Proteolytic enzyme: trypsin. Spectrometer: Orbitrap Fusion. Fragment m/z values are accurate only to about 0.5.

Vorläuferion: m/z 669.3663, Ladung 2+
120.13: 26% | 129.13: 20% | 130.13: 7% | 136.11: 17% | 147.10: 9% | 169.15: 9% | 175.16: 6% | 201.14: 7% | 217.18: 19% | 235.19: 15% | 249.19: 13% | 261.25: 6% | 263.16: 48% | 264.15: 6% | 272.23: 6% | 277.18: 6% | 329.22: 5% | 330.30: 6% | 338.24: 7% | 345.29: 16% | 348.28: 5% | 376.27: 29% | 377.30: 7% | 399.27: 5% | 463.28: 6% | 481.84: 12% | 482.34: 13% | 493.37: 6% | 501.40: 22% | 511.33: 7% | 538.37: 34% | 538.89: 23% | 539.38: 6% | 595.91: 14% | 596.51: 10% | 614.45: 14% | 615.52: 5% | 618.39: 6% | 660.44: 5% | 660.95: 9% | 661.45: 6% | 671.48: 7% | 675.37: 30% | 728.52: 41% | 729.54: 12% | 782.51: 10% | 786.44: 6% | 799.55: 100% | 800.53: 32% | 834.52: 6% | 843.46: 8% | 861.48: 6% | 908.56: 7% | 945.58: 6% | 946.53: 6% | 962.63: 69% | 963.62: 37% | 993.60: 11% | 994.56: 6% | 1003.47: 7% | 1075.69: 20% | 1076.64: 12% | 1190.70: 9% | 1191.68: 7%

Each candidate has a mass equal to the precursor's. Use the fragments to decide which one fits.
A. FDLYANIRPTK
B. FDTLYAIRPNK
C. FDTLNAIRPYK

A - FDLYANIRPTK.

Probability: 99%
Fragment ions: y1-H2O+ = 129.13; imm. Y = 136.11; y1+ = 147.10; a2+ = 235.19; b2+ = 263.16; y3+ = 345.29; a3+ = 348.28; b3+ = 376.27; b3+ isotope = 377.30; y8++ = 481.84; y4+ = 501.40; a4+ = 511.33; y9++ = 538.37; y10++ = 595.91; y5+ = 614.45; y5+ isotope = 615.52; precursor-H2O++ = 660.44; y6+ = 728.52; y6+ isotope = 729.54; y7-NH3+ = 782.51; y7+ = 799.55; y7+ isotope = 800.53; y8-NH3+ = 945.58; y8+ = 962.63; y8+ isotope = 963.62; b8+ = 993.60; b8+ isotope = 994.56; y9+ = 1075.69; y9+ isotope = 1076.64; y10+ = 1190.70; b10+ = 1191.68